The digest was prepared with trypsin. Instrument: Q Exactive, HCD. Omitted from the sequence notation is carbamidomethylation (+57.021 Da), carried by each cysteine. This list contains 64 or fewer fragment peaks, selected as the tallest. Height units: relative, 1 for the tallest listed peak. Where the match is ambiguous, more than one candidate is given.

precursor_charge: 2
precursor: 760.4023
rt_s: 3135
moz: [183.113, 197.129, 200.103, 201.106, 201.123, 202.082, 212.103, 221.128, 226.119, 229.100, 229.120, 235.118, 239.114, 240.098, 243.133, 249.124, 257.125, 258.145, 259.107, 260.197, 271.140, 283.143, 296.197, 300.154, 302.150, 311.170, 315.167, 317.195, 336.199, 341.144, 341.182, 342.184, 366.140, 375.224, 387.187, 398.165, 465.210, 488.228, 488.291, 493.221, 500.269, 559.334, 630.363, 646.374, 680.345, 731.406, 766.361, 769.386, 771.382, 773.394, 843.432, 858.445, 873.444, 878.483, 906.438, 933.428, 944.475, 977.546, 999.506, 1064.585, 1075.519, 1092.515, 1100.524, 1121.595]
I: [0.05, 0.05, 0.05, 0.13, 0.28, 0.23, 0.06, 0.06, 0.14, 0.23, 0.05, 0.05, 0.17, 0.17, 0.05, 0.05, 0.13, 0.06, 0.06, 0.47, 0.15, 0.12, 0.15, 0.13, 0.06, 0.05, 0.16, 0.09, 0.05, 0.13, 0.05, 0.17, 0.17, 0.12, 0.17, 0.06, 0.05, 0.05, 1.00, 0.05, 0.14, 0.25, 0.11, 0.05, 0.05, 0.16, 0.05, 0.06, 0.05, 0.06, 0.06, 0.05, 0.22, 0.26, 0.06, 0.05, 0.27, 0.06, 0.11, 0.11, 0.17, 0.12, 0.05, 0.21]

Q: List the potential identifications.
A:
1. AAQQGSVFTAAPMLK	99%

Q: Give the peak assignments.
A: 260.197 is y2 | 271.140 is b3 | 341.182 is internal TAAP | 342.184 is internal PML | 488.291 is y4 | 559.334 is y5 | 630.363 is y6 | 680.345 is y13-H2O++ | 731.406 is y7 | 771.382 is b8-H2O | 878.483 is y8 | 977.546 is y9 | 1064.585 is y10 | 1121.595 is y11

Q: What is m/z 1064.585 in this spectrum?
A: The signal at m/z 1064.585 is annotated y10: the last 10 residues (SVFTAAPMLK), charge 1+.

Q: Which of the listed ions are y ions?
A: y2, y4, y5, y6, y7, y8, y9, y10 and y11.